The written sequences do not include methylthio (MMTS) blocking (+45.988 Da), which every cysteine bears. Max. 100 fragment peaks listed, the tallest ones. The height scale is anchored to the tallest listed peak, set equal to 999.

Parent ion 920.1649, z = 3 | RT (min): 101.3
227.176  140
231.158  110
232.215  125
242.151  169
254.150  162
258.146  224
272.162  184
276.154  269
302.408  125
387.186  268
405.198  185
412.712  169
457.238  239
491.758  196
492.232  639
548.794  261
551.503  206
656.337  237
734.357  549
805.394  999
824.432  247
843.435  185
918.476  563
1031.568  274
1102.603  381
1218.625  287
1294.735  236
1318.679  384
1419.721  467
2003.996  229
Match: SALQNAASVASLILTTDALIAEISEEK
Conf.: 90%
Other contenders: none close
Intensity explained: 73%
Bonds covered: 12 of 26
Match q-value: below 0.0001
Stretches of unproven order: S1-L3, Q4-A7, S8-L14, T16-D17, E22-I23, E26-K27
Interpreted peaks: int. LI = 227.176; int. LQ = 242.151; b3-H2O = 254.150; y2-H2O = 258.146; b3 = 272.162; y2 = 276.154; y3-H2O = 387.186; y3 = 405.198; y4 = 492.232; b7 = 656.337; y6 = 734.357; y7 = 805.394; b9-H2O = 824.432; y8 = 918.476; y9 = 1031.568; y10 = 1102.603; y12 = 1318.679; y13 = 1419.721

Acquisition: The digest was prepared with trypsin. Analysis was carried out on Q Exactive.